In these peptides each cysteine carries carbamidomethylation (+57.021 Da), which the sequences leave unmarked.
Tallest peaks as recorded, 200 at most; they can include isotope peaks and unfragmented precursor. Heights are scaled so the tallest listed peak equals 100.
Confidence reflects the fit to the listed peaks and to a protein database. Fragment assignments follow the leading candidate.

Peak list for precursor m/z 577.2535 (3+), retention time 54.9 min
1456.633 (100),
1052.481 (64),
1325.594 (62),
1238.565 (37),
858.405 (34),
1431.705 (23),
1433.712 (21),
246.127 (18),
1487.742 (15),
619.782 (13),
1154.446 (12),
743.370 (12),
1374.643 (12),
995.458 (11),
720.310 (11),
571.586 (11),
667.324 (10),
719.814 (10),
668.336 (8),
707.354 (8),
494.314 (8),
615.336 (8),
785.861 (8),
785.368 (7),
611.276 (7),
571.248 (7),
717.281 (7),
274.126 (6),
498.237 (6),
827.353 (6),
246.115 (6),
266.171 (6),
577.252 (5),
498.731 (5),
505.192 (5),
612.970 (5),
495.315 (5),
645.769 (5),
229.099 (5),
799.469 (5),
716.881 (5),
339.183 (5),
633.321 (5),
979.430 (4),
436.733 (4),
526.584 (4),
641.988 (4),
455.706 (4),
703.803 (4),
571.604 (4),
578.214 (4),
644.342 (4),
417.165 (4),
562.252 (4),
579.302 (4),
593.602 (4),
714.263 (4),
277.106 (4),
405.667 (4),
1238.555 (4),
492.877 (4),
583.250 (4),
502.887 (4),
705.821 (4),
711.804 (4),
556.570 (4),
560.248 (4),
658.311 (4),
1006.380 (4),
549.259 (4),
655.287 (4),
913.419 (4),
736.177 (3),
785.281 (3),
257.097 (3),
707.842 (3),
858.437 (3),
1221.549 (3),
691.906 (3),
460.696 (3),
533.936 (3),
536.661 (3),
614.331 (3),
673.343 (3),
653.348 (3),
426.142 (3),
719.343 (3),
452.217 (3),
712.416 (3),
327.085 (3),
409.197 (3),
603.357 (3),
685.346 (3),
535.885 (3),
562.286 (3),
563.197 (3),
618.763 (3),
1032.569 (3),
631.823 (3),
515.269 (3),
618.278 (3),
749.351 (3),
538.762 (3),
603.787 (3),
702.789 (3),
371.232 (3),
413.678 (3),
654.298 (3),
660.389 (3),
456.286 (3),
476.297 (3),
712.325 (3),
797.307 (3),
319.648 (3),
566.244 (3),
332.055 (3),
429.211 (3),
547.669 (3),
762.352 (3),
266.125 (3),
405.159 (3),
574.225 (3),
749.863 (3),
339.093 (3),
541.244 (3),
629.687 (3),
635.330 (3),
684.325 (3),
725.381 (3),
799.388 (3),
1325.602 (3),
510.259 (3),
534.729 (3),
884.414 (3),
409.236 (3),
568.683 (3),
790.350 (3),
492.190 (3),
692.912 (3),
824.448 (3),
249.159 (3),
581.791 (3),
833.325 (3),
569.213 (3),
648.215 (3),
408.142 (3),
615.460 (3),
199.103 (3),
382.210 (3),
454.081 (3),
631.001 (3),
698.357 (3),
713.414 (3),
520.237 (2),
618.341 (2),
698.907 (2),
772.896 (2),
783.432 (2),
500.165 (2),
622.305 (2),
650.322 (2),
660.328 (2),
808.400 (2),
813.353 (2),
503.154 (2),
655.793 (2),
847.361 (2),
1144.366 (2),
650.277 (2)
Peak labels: 614.331 (y4); 743.370 (y5 +E); 858.405 (y6 +D); 995.458 (y7 +H); 498.237 (y7 2+); 1052.481 (y8 +G); 1238.555 (y9 +W); 619.782 (y9 2+); 1325.594 (y10 +S); 1456.633 (y11 +M); 785.368 (y12 2+ +L); 274.126 (b2 +CL); 405.159 (b3 +M); 492.190 (b4 +S); 1221.549 (y9-NH3); 611.276 (y9-NH3 2+); 654.298 (y10-H2O 2+); 719.814 (y11-H2O 2+); 720.310 (y11-NH3 2+); 717.281 (b6-H2O); 246.127 (a2); 571.248 (precursor-H2O 3+); 571.586 (precursor-NH3 3+); 577.252 (precursor 3+); 408.142 (int. DEY)
Possible peptides:
1. CLMSWGHDEYLYR (prob. 99%)
Modified residues: only the fixed ones
Precursor error: -0.1 ppm
Bond coverage: 9 of 12
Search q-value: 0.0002
Measured neutral mass: 1728.739 Da
Order taken from the database: Y10-R13

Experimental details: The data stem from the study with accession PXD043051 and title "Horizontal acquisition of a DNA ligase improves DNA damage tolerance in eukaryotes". The analysed material came from Adineta vaga. Experimental condition: material: whole animal soluble protein extract. Protein digestion was performed with trypsin. The instrument used was timsTOF Pro.